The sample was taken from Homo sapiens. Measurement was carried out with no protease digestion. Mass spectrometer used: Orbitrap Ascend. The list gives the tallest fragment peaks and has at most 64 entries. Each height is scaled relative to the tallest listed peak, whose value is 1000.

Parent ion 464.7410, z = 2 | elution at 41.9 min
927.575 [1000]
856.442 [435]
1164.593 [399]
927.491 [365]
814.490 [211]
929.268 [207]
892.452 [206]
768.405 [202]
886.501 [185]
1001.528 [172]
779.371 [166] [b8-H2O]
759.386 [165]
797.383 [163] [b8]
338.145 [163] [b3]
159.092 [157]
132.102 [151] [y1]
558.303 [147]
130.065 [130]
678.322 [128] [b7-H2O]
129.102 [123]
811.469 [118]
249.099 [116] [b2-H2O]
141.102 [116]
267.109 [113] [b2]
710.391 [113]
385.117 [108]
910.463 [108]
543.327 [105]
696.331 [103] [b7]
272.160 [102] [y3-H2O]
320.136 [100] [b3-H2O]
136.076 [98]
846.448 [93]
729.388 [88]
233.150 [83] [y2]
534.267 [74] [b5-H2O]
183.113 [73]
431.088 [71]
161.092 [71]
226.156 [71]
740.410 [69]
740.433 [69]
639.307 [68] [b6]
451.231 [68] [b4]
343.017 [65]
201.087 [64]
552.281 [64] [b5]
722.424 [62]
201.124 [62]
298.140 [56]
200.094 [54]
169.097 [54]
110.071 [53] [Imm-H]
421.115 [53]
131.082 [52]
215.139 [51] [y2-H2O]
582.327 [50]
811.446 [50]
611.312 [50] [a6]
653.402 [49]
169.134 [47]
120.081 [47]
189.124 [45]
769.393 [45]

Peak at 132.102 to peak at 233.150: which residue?
The gap amounts to 101.048; the matching residue is threonine (T) at residue mass 101.048.

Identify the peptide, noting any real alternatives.
EHALTSGTI
Estimated confidence: 99%
Other candidates: n/a

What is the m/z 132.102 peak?
The ion at m/z 132.102 is y1, corresponding to the last residue (I), charge 1+.

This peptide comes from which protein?
Elongin-C (ELOC, Q15369), residues 34 to 42.

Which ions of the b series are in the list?
b2, b3, b4, b5, b6, b7 and b8.